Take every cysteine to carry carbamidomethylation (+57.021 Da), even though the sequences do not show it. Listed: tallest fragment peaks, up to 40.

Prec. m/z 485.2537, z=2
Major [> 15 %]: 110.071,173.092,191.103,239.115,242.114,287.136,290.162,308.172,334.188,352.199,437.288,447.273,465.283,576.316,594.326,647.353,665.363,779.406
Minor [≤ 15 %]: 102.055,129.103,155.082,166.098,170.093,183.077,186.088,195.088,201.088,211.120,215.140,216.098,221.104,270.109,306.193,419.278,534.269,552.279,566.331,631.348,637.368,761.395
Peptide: HTLIEANTA 0.99
Error: +0.1 ppm
Matched intensity: 82%
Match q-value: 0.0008
From protein: Small ribosomal subunit protein eS1 (rps-3A, P48154)
Taxon: Caenorhabditis elegans
Neutral mass: 968.493 Da
Order not fixed by the main ion series: H1-T2, T8-A9
Peaks accounted for:
102.055 → imm(E)
110.071 → imm(H)
173.092 → y2-H2O
183.077 → int EA-H2O
186.088 → int AN
191.103 → y2
201.088 → int EA
211.120 → a2
215.140 → int TL
216.098 → int NT
221.104 → b2-H2O
239.115 → b2
287.136 → y3-H2O
334.188 → b3-H2O
352.199 → b3
437.288 → a4
447.273 → b4-H2O
465.283 → b4
566.331 → a5
576.316 → b5-H2O
594.326 → b5
637.368 → a6
647.353 → b6-H2O
665.363 → b6
761.395 → b7-H2O
779.406 → b7

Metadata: Taxonomy: Caenorhabditis elegans. Experimental condition: strain: syp-4::ha(ie29); gfp::cosa-1(meIs8); genotype: HA-tagged SYP-4, GFP-tagged COSA-1; material: meiotic nuclei from germline; time: young adult (48 hours after L1); medium: peptone-enriched nematode growth medium with E. coli OP50; treatment: bait: anti-HA antibody (SYP-4::HA); extract: anti-HA immunoprecipitation, in-gel digestion. The peptides result from digestion with chymotrypsin.